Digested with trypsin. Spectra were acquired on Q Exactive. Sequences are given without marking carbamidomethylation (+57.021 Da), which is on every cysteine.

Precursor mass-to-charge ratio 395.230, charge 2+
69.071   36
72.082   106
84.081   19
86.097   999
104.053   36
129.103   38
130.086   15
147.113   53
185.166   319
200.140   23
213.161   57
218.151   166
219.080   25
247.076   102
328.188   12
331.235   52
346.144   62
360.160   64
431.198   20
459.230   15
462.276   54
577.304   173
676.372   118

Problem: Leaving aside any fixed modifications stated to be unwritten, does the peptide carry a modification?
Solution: No.

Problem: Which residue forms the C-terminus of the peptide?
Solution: Lysine (K)

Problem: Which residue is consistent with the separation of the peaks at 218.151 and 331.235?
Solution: It works out to 113.084, which fits leucine or isoleucine (L/I) (residue mass 113.084).

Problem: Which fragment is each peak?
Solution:
imm. V 72.082
imm. K-NH3 84.081
imm. L/I 86.097
imm. M 104.053
y1-H2O 129.103
y1-NH3 130.086
y1 147.113
a2 185.166
y2-H2O 200.140
b2 213.161
y2 218.151
int. DM-CO 219.080
int. DM 247.076
b3 328.188
y3 331.235
int. VDM 346.144
int. DMI 360.160
int. DMIA 431.198
b4 459.230
y4 462.276
y5 577.304
y6 676.372

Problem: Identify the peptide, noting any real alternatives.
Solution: IVDMIAK
Conf.: high

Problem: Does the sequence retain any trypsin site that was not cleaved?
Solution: Count: 0.